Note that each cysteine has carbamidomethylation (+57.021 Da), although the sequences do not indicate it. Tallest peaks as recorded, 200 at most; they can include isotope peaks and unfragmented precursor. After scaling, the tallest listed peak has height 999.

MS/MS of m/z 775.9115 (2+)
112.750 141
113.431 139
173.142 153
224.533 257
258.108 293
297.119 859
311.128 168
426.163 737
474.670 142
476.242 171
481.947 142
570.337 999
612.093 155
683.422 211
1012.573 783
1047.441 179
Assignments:
ion	m/z
y5	570.337
b3	297.119
y9	1012.573
b4	426.163
int QE	258.108
y6	683.422
Candidate: [Gln->pyro-Glu]-QGQEITEVLPQGLR, highly likely, 90%
PTMs: cyclisation to pyroglutamate on the N-terminus
Theoretical neutral mass: 1549.8100 Da
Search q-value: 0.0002
Source protein: Flavin-containing monooxygenase (BJF96_g6450, A0A2J8D2F2)
Location: 525-538
Species: Verticillium dahliae
Neutral mass: 1549.808 Da

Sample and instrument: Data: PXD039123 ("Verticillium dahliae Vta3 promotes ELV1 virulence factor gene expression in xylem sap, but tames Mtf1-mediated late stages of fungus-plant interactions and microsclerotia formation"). This one is from Verticillium dahliae JR2. The study examines how the transcription factor Vta3 of the tomato wilt fungus Verticillium dahliae controls virulence genes and the regulator Mtf1. For proteomics, GFP-Trap pull-downs from the wild type, a free-GFP strain and a Vta3-GFP strain tested whether Mtf1 co-purifies with Vta3. Sample details: strain: JR2; material: mycelium; medium: potato dextrose medium; time: 5 days growth; extract: GFP-Trap pull-down eluate. The peptides come from proteins digested with trypsin. Spectra were acquired on Q Exactive HF. Processing: isotope clusters collapsed and converted to charge 1; other peaks left as measured.